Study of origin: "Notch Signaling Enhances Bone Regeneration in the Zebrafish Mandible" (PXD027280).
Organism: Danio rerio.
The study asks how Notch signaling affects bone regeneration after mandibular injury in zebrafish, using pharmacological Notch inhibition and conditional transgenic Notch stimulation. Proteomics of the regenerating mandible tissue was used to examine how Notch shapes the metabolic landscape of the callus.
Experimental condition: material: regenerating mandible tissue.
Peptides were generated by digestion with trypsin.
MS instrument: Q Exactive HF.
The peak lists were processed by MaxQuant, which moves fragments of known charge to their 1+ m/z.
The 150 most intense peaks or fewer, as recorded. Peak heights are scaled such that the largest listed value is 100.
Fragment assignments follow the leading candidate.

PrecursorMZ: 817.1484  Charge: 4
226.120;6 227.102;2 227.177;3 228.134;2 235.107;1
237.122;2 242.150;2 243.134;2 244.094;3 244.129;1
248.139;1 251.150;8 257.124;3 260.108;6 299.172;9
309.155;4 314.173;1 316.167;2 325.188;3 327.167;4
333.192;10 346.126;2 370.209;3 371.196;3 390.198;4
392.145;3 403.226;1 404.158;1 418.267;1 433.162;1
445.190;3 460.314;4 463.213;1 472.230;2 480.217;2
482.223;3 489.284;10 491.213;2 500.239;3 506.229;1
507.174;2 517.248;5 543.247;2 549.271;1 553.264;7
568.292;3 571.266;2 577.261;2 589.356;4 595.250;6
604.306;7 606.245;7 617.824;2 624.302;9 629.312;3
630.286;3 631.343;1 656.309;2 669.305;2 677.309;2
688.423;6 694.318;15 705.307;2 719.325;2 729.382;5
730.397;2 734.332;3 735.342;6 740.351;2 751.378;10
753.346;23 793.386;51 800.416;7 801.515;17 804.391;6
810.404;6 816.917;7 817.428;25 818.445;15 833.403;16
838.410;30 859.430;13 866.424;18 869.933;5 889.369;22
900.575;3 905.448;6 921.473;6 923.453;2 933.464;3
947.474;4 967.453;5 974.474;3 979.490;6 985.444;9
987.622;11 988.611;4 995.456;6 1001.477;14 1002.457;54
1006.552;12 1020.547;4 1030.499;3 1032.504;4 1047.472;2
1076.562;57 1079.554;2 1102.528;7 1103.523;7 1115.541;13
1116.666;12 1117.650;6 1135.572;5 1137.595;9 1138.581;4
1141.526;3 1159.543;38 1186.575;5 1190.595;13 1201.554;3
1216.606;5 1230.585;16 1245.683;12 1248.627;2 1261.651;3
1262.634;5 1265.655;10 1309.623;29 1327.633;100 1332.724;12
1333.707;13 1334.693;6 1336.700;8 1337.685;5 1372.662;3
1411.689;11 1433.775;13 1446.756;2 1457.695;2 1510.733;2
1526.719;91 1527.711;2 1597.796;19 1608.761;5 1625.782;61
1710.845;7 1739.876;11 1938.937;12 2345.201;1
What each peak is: 333.19: y2 | 489.28: y4 | 604.31: y5 | 751.38: y6 | 838.41: y7 | 1001.48: y8 | 1102.53: y9 | 1159.54: y10 | 1230.59: y11 | 1327.63: y12 | 1739.88: y16 | 251.15: b2 | 480.22: b4 | 595.25: b5 | 694.32: b6 | 793.39: b7 | 921.47: b8 | 1020.55: b9 | 1135.57: b10 | 568.29: b10(2+) | 1411.69: b12 | 1526.72: b13 | 1625.78: b14 | 869.93: b15(2+) | 905.45: b16(2+) | 1938.94: b17 | 316.17: y2-17 | 543.25: y9-17(2+) | 1141.53: y10-18 | 571.27: y10-18(2+) | 1309.62: y12-18 | 1608.76: b14-17 | 804.39: b14-18(2+) | 1597.80: a14 | 226.12: PAG internal | 227.10: EP internal | 228.13: LN internal | 235.11: SF internal | 314.17: DVV internal | 327.17: PAGT internal | 392.15: DFE internal | 491.21: VDFE internal | 507.17: DFED internal | 577.26: PAGTYS internal | 1103.52: y9 isotope | 1527.71: b13 isotope
Proposed peptide: HLNDDVVKVDFEDVIAEPAGTYSFDGVWK
Confidence in the match: near certain, 99%
Modified residues: none
Calculated monoisotopic mass: 3264.5615 Da
Mass error: +0.9 ppm
Backbone bonds with an ion: 23 of 28
Protein: Caveolin (cav1, Q6YLH9)
Location: 61-89
Organism: Danio rerio